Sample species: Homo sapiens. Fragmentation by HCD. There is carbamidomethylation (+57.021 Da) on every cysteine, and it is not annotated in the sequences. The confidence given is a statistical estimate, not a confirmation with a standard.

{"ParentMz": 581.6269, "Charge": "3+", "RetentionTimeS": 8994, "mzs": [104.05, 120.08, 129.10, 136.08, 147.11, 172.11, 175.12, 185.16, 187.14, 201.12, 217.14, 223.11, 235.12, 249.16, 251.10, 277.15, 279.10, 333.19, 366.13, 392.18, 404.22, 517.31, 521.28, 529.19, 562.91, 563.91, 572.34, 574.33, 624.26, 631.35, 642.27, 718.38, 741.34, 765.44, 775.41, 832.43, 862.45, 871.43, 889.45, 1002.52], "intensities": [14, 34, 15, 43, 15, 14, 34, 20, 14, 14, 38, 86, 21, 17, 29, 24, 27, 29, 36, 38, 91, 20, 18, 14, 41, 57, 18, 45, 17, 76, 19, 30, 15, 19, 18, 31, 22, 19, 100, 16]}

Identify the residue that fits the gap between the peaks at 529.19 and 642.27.
The observed gap, 113.08, agrees with the residue mass of leucine or isoleucine (L/I), 113.08.

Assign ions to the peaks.
175.12 -> y1; 333.19 -> y3; 404.22 -> y4; 517.31 -> y5; 574.33 -> y6; 631.35 -> y7; 718.38 -> y8; 775.41 -> y9; 832.43 -> y10; 889.45 -> y11; 1002.52 -> y12; 251.10 -> b2; 366.13 -> b3; 529.19 -> b4; 642.27 -> b5; 741.34 -> b6; 871.43 -> y11-H2O; 624.26 -> b5-H2O; 223.11 -> a2; 249.16 -> int. YL-CO; 277.15 -> int. YL; 279.10 -> int. YD; 392.18 -> int. DYL; 136.08 -> immonium Y

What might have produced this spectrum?
1) SYDYLVIGGGSGGLASAR	99%